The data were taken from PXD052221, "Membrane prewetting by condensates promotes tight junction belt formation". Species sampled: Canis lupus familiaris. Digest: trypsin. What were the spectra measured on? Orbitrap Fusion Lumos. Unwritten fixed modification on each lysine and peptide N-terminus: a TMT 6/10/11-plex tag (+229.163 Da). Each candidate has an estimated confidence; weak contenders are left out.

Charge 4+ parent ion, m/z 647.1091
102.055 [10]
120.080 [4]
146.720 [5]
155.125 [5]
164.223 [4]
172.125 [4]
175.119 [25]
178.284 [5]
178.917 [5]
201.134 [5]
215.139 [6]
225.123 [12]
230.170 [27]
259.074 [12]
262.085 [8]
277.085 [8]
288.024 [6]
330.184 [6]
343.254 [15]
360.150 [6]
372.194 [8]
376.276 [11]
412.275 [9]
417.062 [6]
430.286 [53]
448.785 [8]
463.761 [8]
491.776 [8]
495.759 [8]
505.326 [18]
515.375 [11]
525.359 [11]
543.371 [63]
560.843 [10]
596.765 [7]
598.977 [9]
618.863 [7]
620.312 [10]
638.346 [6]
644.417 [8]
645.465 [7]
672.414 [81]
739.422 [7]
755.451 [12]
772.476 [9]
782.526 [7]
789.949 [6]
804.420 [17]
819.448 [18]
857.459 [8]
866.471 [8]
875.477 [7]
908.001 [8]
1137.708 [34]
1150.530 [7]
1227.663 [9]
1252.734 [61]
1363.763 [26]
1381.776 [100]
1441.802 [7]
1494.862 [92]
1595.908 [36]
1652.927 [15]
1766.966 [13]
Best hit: ISIEM[+15.9949]NGTLEDQLNHLKR
P(correct): 99%
Runners-up: none in contention
PTMs: oxidation on M5
Elemental formula: C105[13C]8H191N29[15N]2O35S
Calculated monoisotopic mass: 2584.4049 Da
Precursor mass error: +0.9 ppm
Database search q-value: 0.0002
Protein: Actinin alpha 4 (ACTN4, A0A8C0N6D7)
Protein positions: 675-692
Taxon: Canis lupus
Precursor neutral mass: 2584.407 Da
Residues the ladder does not order: L16-K17
Fragment annotation:
102.055	immonium E
175.119	y1
215.139	internal TL
230.170	tag ion
259.074	internal EM[+15.9949]-H2O
262.085	internal M[+15.9949]N
277.085	internal EM[+15.9949]
343.254	b1
412.275	b2-H2O
430.286	b2
448.785	y5++
505.326	y6++
515.375	a3
525.359	b3-H2O
543.371	b3
560.843	y7-NH3++
644.417	a4
645.465	y3
672.414	b4
739.422	y10-NH3++
755.451	b5-CH4SO
782.526	y4
789.949	y11-NH3++
819.448	b5
875.477	y13-NH3++
1137.708	y7
1252.734	y8
1363.763	y9-H2O
1381.776	y9
1494.862	y10
1595.908	y11
1652.927	y12
1766.966	y13